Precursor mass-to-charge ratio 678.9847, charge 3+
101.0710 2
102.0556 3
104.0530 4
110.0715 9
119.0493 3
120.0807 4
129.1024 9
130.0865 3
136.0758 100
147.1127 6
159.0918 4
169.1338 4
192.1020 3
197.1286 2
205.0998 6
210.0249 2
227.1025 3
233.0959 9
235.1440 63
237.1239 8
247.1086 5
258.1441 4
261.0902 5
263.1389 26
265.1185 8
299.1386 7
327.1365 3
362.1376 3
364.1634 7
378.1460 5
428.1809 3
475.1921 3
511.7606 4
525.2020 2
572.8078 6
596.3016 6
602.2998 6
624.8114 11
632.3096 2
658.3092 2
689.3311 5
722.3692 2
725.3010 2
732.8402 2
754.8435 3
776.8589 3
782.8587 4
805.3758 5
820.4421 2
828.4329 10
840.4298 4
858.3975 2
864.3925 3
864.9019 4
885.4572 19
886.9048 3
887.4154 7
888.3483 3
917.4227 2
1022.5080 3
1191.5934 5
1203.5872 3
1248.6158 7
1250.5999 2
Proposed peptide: unassigned
Precursor neutral mass: 2033.932 Da

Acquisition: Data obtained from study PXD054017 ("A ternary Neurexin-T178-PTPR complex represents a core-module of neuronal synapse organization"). Organisms in this study: Mus musculus and Rattus norvegicus. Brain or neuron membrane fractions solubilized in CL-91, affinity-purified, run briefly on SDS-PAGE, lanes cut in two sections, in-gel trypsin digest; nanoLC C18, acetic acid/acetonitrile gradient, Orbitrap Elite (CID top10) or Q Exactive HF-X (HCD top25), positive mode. Cleaved with trypsin.